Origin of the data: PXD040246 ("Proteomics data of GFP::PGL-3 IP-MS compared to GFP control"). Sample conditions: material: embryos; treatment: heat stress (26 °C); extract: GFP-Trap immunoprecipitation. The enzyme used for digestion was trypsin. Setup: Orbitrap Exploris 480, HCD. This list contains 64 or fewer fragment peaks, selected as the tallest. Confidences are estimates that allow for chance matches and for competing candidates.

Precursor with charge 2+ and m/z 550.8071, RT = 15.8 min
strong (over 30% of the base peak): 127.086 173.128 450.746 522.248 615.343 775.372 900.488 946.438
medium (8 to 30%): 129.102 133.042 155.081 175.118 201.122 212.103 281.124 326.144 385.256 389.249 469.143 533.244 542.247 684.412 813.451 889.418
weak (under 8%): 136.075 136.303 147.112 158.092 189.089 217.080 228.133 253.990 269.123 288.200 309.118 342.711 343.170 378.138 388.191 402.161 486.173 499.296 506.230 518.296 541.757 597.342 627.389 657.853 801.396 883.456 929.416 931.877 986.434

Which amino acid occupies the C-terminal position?
That is arginine (R).

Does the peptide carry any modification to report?
None.

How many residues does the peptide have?
Residues: 10.

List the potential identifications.
SISEGKNPLR - 99%

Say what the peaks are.
y1 (175.118) | y2 (288.200) | y3 (385.256) | y4 (499.296) | y5 (627.389) | y6 (684.412) | y6++ (342.711) | y7 (813.451) | y8 (900.488) | y8++ (450.746) | b2 (201.122) | y1-NH3 (158.092) | y8-NH3 (883.456) | a2 (173.128)